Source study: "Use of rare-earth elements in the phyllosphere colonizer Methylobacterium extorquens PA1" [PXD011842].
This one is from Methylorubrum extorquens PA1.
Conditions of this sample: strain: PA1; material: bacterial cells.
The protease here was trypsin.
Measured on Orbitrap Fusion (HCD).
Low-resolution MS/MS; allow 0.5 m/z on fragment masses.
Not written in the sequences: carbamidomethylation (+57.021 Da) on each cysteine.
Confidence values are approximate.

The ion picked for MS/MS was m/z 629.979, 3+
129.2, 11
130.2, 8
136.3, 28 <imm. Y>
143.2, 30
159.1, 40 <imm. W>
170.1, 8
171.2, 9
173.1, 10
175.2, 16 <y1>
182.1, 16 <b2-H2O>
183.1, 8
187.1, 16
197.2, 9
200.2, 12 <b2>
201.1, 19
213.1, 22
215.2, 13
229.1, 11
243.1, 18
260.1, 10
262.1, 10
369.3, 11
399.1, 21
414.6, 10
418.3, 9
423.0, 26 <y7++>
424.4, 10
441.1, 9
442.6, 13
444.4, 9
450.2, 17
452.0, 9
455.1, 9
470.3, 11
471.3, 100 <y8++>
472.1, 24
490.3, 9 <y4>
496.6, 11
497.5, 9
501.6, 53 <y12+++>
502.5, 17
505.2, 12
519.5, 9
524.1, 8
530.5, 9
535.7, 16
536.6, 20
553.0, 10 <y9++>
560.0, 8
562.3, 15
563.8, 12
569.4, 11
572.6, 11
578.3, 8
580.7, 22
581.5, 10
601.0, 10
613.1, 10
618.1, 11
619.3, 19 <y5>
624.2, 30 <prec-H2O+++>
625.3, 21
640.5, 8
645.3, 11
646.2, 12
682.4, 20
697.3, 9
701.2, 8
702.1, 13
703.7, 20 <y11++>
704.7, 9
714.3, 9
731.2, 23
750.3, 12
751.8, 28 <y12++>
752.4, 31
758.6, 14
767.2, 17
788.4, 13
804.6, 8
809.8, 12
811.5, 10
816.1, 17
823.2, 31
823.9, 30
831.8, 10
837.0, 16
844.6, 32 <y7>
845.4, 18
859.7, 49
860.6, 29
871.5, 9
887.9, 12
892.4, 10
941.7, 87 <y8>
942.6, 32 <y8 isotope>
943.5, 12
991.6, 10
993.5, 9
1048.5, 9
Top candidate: QAWPDWYPPKEMIAR - high
PTMs: none
Chemical formula: C89H126N22O22S
Explained intensity: 33%
Observed mass: 1886.915 Da
Residues the ladder does not order: Q1-A2, D5-W6, P9-K10, M12-A14